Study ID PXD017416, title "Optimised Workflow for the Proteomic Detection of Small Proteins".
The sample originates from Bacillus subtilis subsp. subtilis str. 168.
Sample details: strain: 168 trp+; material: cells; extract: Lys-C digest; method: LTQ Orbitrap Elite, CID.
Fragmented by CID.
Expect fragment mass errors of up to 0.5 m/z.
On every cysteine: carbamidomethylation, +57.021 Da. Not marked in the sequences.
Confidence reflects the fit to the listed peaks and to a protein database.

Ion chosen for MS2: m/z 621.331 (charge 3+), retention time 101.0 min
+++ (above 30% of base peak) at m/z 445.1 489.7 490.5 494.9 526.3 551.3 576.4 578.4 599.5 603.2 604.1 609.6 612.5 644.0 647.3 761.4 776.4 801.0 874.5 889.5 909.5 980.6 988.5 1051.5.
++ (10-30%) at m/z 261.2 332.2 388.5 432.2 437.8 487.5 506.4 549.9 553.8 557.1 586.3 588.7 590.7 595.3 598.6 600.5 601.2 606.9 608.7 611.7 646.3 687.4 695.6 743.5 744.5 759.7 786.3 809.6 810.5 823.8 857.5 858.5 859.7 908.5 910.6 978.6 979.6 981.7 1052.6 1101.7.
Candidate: [+43.0058]-GENRYLLVINASNIDK [medium]
Peak annotations: 332.2 [b5^2] | 437.8 [y8^2] | 487.5 [y9^2] | 494.9 [b8^2] | 551.3 [b9^2] | 576.4 [y5] | 599.5 [b10-H2O^2] | 644.0 [b11^2] | 646.3 [b5-NH3] | 647.3 [y6] | 687.4 [b12^2] | 744.5 [b13^2] | 761.4 [y7] | 776.4 [b6] | 801.0 [b14^2] | 874.5 [y8] | 889.5 [b7] | 988.5 [b8] | 1101.7 [b9]